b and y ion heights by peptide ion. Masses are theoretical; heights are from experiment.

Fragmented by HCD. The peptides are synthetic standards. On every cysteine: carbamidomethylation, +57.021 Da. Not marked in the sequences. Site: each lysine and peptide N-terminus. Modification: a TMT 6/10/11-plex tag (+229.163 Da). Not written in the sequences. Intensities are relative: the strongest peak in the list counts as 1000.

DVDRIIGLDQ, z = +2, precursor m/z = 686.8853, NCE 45
147.076, int 408 y1
262.103, int 451 y2
345.197, int 732 b1
414.742, int 70 b5++
444.266, int 423 b2
471.285, int 85 b6++
499.795, int 197 b7++
545.293, int 28 y5
556.337, int 85 b8++
559.292, int 1000 b3
613.851, int 296 b9++
715.394, int 70 b4
814.478, int 211 y7
941.562, int 28 b6
998.583, int 113 b7
1028.573, int 225 y9

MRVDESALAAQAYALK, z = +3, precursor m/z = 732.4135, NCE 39
259.160, int 30 b2++
361.211, int 20 b1
366.207, int 380 b4++
376.276, int 900 y1
430.729, int 100 b5++
474.245, int 170 b6++
489.360, int 690 y2
509.763, int 560 b7++
517.312, int 20 b2
560.397, int 750 y3
566.305, int 890 b8++
601.824, int 1000 b9++
637.342, int 480 b10++
701.372, int 430 b11++
723.460, int 470 y4
731.407, int 90 b4
736.890, int 140 b12++
794.497, int 300 y5
818.422, int 20 b13++
860.450, int 30 b5
922.556, int 70 y6
947.482, int 20 b6
993.593, int 40 y7
1018.519, int 130 b7
1064.630, int 30 y8
1131.603, int 70 b8
1202.640, int 70 b9
1273.677, int 80 b10
1401.736, int 10 b11

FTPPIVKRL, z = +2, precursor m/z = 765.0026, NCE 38
288.203, int 40 y2
377.239, int 950 b1
478.286, int 880 b2
526.363, int 360 y7++
576.887, int 80 y8++
621.405, int 60 b7++
645.461, int 40 y3
699.455, int 250 b8++
857.613, int 40 y5
954.666, int 160 y6
1051.719, int 1000 y7
1152.767, int 410 y8

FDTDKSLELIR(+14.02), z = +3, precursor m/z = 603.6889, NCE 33
189.135, int 1000 y1
377.239, int 120 b1
415.303, int 190 y3
492.266, int 450 b2
533.303, int 100 b5++
551.363, int 990 y7++
576.819, int 150 b6++
633.361, int 220 b7++
659.401, int 560 y9++
697.882, int 880 b8++
708.340, int 460 b4
716.914, int 180 y10++
744.461, int 80 y6
754.424, int 750 b9++
810.966, int 340 b10++

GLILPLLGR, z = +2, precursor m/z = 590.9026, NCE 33
175.119, int 410 y1
232.140, int 70 y2
287.192, int 180 b1
345.224, int 50 y3
400.276, int 340 b2
513.360, int 450 b3
555.361, int 320 y5
626.444, int 1000 b4
668.445, int 250 y6
723.497, int 30 b5
781.529, int 240 y7
836.581, int 400 b6
894.614, int 90 y8
949.665, int 120 b7
1006.686, int 110 b8

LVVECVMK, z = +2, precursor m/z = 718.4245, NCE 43
343.254, int 1000 b1
376.276, int 390 y1
442.323, int 610 b2
507.316, int 240 y2
541.391, int 200 b3
606.385, int 80 y3
670.434, int 170 b4
766.415, int 110 y4
830.464, int 140 b5
895.458, int 100 y5
929.533, int 50 b6
994.526, int 90 y6
1060.573, int 20 b7
1093.595, int 60 y7